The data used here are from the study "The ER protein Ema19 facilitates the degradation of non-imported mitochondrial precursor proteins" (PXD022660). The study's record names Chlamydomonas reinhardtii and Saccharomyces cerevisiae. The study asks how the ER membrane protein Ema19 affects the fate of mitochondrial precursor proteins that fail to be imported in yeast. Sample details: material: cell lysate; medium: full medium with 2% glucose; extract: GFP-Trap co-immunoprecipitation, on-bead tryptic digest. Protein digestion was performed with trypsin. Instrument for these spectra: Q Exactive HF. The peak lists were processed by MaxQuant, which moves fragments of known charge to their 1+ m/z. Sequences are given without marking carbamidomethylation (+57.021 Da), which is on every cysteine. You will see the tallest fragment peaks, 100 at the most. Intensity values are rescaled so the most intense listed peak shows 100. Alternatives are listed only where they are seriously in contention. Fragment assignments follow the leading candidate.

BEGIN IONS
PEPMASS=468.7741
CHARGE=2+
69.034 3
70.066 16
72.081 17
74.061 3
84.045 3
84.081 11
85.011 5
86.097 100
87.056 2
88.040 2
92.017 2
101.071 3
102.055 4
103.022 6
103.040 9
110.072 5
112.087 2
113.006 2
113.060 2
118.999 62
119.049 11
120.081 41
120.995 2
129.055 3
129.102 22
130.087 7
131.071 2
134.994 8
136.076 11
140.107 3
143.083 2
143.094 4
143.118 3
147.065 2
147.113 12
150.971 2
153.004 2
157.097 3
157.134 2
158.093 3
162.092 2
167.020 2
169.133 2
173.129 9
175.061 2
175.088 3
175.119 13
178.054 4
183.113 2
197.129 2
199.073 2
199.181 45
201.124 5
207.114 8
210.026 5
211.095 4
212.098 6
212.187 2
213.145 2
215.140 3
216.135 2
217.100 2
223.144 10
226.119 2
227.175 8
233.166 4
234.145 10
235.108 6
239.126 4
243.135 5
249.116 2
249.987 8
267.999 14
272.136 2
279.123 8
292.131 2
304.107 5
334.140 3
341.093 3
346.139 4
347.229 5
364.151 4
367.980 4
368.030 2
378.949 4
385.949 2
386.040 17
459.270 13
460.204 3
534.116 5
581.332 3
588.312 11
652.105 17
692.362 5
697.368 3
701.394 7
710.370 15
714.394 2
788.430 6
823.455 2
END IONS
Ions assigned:
147.113,y1
234.145,y2
347.229,y3
581.332,y5
710.370,y6
823.455,y7
227.175,b2
129.102,y1-H2O
130.087,y1-NH3
216.135,y2-H2O
692.362,y6-H2O
199.181,a2
346.139,internal-ESF-H2O
364.151,internal-ESF
84.045,imm E-H2O
84.081,imm K-NH3
86.097,imm L/I
102.055,imm E
120.081,imm F
Suggested sequence: LIESFISK
Estimated probability: 0.99
Monoisotopic mass: 935.5328 Da | Precursor mass error: +0.9 ppm | Share of listed intensity explained: 40% | Source protein: Putative ATP-dependent RNA helicase YLR419W (YLR419W, Q06698) | Observed mass: 935.534 Da | Residues whose order the peaks leave open: S4-F5